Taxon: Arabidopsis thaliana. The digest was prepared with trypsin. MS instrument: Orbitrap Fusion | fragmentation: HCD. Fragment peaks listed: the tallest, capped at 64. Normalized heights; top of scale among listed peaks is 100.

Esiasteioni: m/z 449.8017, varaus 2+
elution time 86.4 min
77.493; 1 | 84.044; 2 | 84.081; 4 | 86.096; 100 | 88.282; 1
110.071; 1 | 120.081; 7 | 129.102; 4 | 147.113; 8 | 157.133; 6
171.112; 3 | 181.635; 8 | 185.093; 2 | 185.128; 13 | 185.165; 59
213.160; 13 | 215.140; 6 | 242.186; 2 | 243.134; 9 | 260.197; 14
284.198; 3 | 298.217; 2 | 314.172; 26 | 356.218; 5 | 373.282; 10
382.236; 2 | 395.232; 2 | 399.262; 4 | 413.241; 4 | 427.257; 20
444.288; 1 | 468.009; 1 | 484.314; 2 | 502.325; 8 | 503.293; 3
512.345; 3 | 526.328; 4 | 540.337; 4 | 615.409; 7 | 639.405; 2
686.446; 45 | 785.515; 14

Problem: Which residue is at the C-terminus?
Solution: K (lysine).

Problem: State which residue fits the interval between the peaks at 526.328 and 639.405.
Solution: Delta = 113.077; match: leucine or isoleucine (L/I) (residue mass 113.084).

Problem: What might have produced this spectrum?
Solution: IVALELLK
Probability: 0.99

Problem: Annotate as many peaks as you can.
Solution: imm. E-H2O = 84.044, imm. K-NH3 = 84.081, imm. L/I = 86.096, y1-H2O = 129.102, y1 = 147.113, int. AL-CO = 157.133, int. VA = 171.112, int. AL = 185.128, a2 = 185.165, b2 = 213.160, int. LE-CO = 215.140, y2-H2O = 242.186, int. LE = 243.134, y2 = 260.197, b3 = 284.198, int. ALE = 314.172, int. LEL = 356.218, y3 = 373.282, int. VALE = 413.241, int. ALEL = 427.257, y4-H2O = 484.314, y4 = 502.325, b5 = 526.328, y5 = 615.409, b6 = 639.405, y6 = 686.446, y7 = 785.515

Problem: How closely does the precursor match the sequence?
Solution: The calculated m/z is 449.8022, so the error is -1.2 ppm.